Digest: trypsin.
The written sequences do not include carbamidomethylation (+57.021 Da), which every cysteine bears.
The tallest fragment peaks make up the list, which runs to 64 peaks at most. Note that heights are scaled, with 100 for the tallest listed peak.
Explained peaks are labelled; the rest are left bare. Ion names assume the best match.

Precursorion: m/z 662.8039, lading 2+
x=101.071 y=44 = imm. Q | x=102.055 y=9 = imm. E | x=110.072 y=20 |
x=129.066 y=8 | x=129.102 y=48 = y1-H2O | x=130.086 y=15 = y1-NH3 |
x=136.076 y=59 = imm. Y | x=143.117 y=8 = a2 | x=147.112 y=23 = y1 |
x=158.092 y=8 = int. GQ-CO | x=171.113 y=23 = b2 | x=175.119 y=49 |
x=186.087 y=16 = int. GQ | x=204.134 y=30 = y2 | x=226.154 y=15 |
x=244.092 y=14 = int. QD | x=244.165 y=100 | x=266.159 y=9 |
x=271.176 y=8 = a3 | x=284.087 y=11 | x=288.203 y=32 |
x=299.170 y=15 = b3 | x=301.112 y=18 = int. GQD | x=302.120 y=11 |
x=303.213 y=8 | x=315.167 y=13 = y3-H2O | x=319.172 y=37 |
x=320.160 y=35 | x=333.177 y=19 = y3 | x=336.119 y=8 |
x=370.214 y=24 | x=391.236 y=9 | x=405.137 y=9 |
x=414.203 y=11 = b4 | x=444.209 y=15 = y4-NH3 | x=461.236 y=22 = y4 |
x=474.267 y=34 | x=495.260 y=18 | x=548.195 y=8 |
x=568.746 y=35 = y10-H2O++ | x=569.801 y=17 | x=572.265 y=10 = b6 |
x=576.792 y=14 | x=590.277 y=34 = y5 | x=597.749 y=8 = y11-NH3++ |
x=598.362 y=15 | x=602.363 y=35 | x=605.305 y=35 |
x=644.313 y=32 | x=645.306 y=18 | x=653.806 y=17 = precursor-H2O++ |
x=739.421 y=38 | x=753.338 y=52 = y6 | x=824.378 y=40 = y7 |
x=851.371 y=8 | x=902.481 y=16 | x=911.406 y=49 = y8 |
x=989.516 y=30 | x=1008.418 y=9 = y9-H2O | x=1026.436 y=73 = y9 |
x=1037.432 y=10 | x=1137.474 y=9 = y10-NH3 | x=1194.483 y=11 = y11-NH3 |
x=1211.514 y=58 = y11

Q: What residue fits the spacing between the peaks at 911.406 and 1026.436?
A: Gap of 115.030 observed, consistent with residue mass 115.027 for aspartate (D).

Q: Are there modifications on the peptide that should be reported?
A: Nope.

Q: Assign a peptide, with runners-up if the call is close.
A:
* IGQDSAYEQEGK (prob. 99%)